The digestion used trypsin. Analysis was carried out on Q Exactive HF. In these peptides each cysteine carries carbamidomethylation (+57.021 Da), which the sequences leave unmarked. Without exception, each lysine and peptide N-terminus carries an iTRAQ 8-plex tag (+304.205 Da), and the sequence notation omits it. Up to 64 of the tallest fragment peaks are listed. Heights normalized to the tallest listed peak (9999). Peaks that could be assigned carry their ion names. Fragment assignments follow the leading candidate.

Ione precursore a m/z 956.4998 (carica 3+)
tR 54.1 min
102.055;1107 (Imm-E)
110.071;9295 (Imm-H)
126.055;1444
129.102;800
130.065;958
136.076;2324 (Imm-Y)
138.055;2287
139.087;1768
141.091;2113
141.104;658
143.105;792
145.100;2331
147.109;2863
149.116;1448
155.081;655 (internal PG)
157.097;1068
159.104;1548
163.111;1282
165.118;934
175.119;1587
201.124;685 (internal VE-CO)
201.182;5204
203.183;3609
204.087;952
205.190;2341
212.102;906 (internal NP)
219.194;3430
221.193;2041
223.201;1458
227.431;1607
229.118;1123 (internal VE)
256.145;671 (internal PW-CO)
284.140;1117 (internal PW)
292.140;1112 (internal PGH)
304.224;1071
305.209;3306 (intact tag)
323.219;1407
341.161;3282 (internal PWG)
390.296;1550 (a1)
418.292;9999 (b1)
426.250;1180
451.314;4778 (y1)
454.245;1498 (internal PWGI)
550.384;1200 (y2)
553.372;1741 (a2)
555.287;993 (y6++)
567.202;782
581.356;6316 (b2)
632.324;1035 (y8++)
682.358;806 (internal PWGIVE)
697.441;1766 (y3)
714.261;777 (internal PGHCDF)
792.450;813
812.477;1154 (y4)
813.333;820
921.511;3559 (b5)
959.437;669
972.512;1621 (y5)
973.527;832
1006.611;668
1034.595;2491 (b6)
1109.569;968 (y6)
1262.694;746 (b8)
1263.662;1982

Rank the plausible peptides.
* LYPWGIVEVENPGHCDFVK	99%

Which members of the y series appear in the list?
y1, y2, y3, y4, y5, y6 and y8.